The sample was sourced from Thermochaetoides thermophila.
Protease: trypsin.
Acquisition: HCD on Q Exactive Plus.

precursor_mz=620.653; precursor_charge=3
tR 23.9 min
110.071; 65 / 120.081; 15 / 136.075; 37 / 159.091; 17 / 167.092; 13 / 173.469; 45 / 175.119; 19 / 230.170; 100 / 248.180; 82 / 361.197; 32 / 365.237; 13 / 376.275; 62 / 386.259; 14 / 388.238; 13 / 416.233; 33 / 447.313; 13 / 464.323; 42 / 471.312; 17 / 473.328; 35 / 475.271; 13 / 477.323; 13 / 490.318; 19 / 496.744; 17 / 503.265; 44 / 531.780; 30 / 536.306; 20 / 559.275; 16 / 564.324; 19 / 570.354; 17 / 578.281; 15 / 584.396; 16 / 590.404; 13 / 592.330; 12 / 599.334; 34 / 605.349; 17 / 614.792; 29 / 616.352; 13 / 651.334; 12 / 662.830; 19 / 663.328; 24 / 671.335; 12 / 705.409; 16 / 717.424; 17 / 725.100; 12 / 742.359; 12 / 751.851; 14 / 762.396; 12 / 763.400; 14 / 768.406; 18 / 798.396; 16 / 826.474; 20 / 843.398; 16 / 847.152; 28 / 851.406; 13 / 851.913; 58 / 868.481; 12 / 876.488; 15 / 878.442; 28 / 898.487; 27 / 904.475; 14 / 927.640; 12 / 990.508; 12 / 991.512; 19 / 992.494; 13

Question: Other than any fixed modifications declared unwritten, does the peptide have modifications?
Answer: Yes. To report: a TMT 6/10/11-plex tag on the N-terminus, carbamidomethylation on H6, carbamidomethylation on C9 and a TMT 6/10/11-plex tag on K10.

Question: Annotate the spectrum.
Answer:
376.275  y1 +K(tmt)
536.306  y2 +C(cam)
651.334  y3 +D
798.396  y4 +F
992.494  y5 +H(cam)
496.744  y5++
578.281  y6++ +Y
742.359  y9++ +TNL
592.330  b3 +(tmt)-FTN
705.409  b4 +L
868.481  b5 +Y
531.780  b6++ +H(cam)
662.830  b8++ +FD
564.324  a3
110.071  immonium H
120.081  immonium F
136.075  immonium Y
230.170  intact tag
663.328  b8++ isotope

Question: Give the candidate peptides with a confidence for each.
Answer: (tmt)-FTNLYH(cam)FDC(cam)K(tmt)
Confidence: 90%

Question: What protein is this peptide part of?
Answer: NmrA-like domain-containing protein (CTHT_0072310, G0SFV9, Chaetomium thermophilum), residues 154 to 163.

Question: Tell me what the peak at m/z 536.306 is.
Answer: The m/z 536.306 peak is y2, meaning the last 2 residues (CK), charge 1+.

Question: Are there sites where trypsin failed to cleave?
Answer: No site was missed.

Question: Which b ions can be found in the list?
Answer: b3, b4, b5, b6 and b8.